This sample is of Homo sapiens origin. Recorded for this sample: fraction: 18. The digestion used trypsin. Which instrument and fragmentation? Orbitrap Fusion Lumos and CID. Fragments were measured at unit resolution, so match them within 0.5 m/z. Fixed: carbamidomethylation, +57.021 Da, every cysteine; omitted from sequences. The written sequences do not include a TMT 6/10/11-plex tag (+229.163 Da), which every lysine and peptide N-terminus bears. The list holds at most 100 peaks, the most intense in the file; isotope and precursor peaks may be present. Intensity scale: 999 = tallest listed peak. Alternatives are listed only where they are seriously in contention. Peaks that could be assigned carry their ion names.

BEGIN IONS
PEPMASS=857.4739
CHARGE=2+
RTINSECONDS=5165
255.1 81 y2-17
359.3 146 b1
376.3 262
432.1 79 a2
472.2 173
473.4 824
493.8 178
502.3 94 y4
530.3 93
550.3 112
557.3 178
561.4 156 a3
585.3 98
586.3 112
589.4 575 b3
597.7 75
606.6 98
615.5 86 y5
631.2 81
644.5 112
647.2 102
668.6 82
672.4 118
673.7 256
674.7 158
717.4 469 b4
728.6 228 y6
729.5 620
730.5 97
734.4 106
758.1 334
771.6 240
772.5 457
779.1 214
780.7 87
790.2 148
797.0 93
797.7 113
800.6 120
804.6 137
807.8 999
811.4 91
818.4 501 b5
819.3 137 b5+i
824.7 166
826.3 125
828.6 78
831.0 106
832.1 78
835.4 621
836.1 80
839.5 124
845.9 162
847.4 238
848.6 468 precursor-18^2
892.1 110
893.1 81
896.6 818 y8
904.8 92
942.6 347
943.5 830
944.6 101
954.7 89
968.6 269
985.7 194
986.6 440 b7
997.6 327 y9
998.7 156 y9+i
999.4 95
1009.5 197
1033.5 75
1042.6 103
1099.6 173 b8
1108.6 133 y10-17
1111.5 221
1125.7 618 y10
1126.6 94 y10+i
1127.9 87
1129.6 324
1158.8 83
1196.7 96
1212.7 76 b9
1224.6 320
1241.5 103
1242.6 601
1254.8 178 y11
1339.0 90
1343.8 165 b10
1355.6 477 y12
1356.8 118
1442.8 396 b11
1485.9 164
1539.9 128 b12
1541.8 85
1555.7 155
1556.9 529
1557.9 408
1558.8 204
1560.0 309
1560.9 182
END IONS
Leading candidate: ETEQTPALIMVPR, probability 99%
Formula: C72[13C]4H129N18[15N]O23S
Precursor mass error: -0.1 ppm
Protein match: Zinc finger protein basonuclin-1 (BNC1, Q01954)
Residues: 635-647
Protein's organism: Homo sapiens
Neutral mass: 1712.933 Da